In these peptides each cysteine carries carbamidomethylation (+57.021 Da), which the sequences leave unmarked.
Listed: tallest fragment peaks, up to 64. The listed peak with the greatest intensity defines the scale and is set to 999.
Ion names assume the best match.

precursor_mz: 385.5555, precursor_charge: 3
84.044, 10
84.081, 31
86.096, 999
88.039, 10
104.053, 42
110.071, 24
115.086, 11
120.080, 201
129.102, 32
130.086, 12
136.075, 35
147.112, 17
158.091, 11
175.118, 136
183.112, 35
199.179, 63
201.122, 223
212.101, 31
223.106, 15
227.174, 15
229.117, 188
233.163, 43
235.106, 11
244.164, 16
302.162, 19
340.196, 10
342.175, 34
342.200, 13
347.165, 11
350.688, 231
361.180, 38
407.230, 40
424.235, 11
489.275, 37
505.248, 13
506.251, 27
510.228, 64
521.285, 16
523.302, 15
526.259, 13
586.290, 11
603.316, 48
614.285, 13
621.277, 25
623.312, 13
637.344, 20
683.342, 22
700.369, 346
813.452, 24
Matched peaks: [(175.118, "y1"), (361.180, "y3"), (489.275, "y4"), (603.316, "y5"), (302.162, "y5 2+"), (700.369, "y6"), (350.688, "y6 2+"), (813.452, "y7"), (407.230, "y7 2+"), (521.285, "y9 2+"), (229.117, "b2"), (342.200, "b3"), (158.091, "y1-NH3"), (586.290, "y5-NH3"), (683.342, "y6-NH3"), (342.175, "y6-NH3 2+"), (201.122, "a2"), (199.179, "int II-CO"), (212.101, "int PN"), (227.174, "int II"), (340.196, "int PNK"), (526.259, "int PNKAD"), (84.081, "Imm-K-NH3"), (86.096, "Imm-L/I"), (88.039, "Imm-D")]
ID: IDIIPNKADR (confidence 99%)
Elemental formula: C50H87N15O16
Precursor error: -0.7 ppm
Intensity explained: 79%
Bond coverage: 8 of 9
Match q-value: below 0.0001
Order not shown by the fragments: A8-D9

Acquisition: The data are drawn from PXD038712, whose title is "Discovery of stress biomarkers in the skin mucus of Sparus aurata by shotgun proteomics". Origin (species): Sparus aurata. Sample conditions: material: skin mucus; treatment: hypoxia. Protease used: trypsin. These spectra were measured on Q Exactive.